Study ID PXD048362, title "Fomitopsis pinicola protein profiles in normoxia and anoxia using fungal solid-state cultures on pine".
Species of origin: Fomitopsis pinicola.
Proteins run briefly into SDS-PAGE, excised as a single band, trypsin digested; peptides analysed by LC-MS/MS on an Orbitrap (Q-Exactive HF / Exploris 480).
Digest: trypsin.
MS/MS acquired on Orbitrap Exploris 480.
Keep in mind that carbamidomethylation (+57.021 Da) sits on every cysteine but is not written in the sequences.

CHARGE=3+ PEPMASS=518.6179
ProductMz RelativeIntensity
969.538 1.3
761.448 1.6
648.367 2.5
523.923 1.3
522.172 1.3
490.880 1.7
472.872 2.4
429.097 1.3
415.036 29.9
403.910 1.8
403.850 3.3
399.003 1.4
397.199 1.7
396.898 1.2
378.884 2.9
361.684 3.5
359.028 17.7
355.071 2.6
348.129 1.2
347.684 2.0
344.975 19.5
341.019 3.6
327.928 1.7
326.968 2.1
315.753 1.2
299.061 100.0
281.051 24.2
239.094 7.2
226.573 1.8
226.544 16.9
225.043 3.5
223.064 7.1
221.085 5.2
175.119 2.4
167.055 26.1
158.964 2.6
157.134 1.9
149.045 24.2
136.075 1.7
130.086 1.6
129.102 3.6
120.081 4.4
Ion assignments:
y1 175.12
y6 648.37
y7 761.45
y9 969.54
b7++ 361.68
b8++ 397.20
Best match: AGNKDVHAIATTSLR
Reliability: 90%
Mods: none
Theoretical neutral mass: 1552.8322 Da
Precursor mass error: -0.2 ppm
Matched intensity: 4%
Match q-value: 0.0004
Residues whose order the peaks leave open: A1-V6, A10-L14